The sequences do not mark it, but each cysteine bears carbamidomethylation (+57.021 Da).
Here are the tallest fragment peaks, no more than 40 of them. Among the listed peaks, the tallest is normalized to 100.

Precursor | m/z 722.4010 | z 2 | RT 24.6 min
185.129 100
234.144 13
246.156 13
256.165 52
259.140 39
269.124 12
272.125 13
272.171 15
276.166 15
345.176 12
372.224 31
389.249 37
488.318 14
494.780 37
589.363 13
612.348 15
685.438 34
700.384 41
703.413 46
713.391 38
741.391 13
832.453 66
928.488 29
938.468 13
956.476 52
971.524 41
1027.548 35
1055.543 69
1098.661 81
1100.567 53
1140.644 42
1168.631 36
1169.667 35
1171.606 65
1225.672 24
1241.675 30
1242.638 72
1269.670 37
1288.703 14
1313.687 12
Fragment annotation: 276.166 y2 +TR, 389.249 y3 +L, 488.318 y4 +V, 589.363 y5 +T, 703.413 y6 +N, 832.453 y7 +E, 494.780 y8^2+ +R, 185.129 b2 +LA, 256.165 b3 +A, 612.348 b6 +AER, 741.391 b7 +E, 956.476 b9 +NT, 1055.543 b10 +V, 1168.631 b11 +L, 1269.670 b12 +T, 259.140 y2-NH3, 372.224 y3-NH3, 971.524 y8-NH3, 1100.567 y9-NH3, 1171.606 y10-NH3, 1241.675 y11-H2O, 1242.638 y11-NH3, 1313.687 y12-NH3, 938.468 b9-H2O, 928.488 a9, 1027.548 a10, 713.391 precursor-H2O^2+, 272.125 internal-AAE
ID: LAAAERENTVLTR (0.99)
Theoretical neutral mass: 1442.7841 Da
Error: +2.3 ppm
Share of listed intensity explained: 76%
Backbone bonds with an ion: 10 of 12
Source protein: Cilia- and flagella-associated protein 58 central coiled coil domain-containing protein (LMXM_03_0320, E9AJR6)
Position in protein: 314-326
Measured neutral mass: 1442.787 Da

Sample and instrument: Sample origin: Leishmania mexicana MHOM/GT/2001/U1103. Sample conditions: strain: MHOM/GT/2001/U1103 Cas9 T7; material: flagellar skeletons (axonemes) of promastigotes; genotype: parental (Cas9 T7); extract: detergent- and salt-insoluble flagellar skeleton fraction. Enzyme used for proteolysis: trypsin. Acquisition details: instrument Q Exactive, fragmentation HCD.